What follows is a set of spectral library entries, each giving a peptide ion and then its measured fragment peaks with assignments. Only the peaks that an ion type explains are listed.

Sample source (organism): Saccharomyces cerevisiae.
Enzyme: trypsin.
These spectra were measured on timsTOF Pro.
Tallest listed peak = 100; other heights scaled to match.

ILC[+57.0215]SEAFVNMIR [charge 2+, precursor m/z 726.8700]
387.207 49 b3
448.147 43 int. C[+57.0215]SEA
533.287 65 y4
613.785 99 y10 2+
632.353 58 y5
670.321 71 y11 2+
779.414 100 y6
821.381 17 b7
850.454 84 y7
979.504 12 y8
1066.524 49 y9
1208.545 44 y10-H2O
1226.566 30 y10
Reliability: 0.99

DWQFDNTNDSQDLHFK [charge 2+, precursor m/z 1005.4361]
302.112 2 b2
430.175 2 b3
431.239 4 y3
577.243 4 b4
659.350 4 y5
692.268 2 b5
874.439 1 y7
947.923 2 y15 2+
1103.513 1 y9
1708.736 3 y14
2009.861 100 p
Reliability: 0.99